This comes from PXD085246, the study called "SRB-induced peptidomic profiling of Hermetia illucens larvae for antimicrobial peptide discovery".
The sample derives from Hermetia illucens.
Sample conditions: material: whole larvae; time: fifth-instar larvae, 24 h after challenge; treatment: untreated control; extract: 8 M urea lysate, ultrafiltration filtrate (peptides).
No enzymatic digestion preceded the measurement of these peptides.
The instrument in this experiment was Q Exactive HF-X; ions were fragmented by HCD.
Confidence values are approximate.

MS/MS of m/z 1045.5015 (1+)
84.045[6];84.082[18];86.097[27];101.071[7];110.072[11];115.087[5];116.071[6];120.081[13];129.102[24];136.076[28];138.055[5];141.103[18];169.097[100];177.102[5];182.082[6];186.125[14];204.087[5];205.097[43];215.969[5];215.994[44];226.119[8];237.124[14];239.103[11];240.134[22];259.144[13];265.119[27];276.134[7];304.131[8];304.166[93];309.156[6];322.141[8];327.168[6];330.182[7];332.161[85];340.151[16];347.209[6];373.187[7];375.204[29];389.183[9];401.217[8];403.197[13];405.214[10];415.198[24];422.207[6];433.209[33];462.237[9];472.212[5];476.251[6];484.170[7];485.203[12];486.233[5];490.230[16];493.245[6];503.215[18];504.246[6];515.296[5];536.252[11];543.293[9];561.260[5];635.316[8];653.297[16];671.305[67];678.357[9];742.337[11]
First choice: GFVAPAYTGY [very high, 99%]
Mods: none; Formula: C51H68N10O14; Monoisotopic mass: 1044.4916 Da; Intensity explained: 52%; Bond coverage: 7 of 9; Order not shown by the fragments: G1-F2, P5-A6
Ions assigned: [(182.082, "y1"), (239.103, "y2"), (340.151, "y3"), (503.215, "y4"), (671.305, "y6"), (742.337, "y7"), (205.097, "b2"), (304.166, "b3"), (375.204, "b4"), (543.293, "b6"), (322.141, "y3-H2O"), (485.203, "y4-H2O"), (653.297, "y6-H2O"), (177.102, "a2"), (347.209, "a4"), (515.296, "a6"), (240.134, "internal APA"), (332.161, "internal PAY"), (403.197, "internal APAY"), (433.209, "internal PAYT"), (490.230, "internal PAYTG"), (120.081, "imm(F)"), (136.076, "imm(Y)")]